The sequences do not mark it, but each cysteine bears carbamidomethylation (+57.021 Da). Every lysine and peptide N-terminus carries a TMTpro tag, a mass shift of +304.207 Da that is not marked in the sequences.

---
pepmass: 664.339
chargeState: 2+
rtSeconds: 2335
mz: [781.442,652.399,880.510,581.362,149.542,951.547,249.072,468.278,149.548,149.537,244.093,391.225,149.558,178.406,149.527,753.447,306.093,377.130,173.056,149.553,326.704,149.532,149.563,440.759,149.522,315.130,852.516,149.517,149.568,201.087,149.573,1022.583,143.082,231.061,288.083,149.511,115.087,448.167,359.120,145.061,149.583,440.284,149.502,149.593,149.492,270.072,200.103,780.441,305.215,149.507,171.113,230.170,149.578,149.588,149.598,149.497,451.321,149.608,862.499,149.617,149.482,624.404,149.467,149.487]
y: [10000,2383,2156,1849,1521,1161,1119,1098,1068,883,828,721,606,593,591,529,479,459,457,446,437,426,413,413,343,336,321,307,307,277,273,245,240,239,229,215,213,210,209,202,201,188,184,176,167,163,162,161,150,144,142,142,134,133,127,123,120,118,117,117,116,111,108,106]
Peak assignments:
mz,ion
115.09,internal AA-CO
143.08,internal AA
145.06,internal GD-CO
171.11,internal VA
173.06,internal GD
200.10,internal AAG
201.09,internal AE
231.06,y2-H2O
244.09,internal AGD
249.07,y2
288.08,y3-H2O
305.22,intact tag
306.09,y3
315.13,internal AAGD
359.12,y4-H2O
377.13,y4
440.28,a1
448.17,y5
468.28,b1
581.36,b2
624.40,a3
652.40,b3
753.45,a4
781.44,b4
852.52,a5
862.50,b5-H2O
880.51,b5
951.55,b6
1022.58,b7
Peptide call: YLAEVAAGDD
Posterior probability: 0.99
PTMs: only the fixed ones
Bond coverage: 8 of 9
Measured neutral mass: 1326.663 Da
Termini: one end was not made by the enzyme

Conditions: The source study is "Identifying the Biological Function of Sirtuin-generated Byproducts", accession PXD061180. The analysed material came from Homo sapiens. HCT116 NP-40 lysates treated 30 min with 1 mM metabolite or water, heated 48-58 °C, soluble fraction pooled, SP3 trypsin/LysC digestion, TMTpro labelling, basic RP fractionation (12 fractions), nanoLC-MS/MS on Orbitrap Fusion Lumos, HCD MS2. Sample details: strain: HCT116; material: cell lysate; extract: soluble fraction after 48-58 °C heat gradient; multiplexed treatments: water control, O-acetyl-ADP-ribose, ADP-ribose, nicotinamide, NAD, AMP (1 mM each). Protease used: trypsin. The spectra come from Orbitrap Fusion Lumos, and fragmentation was by HCD.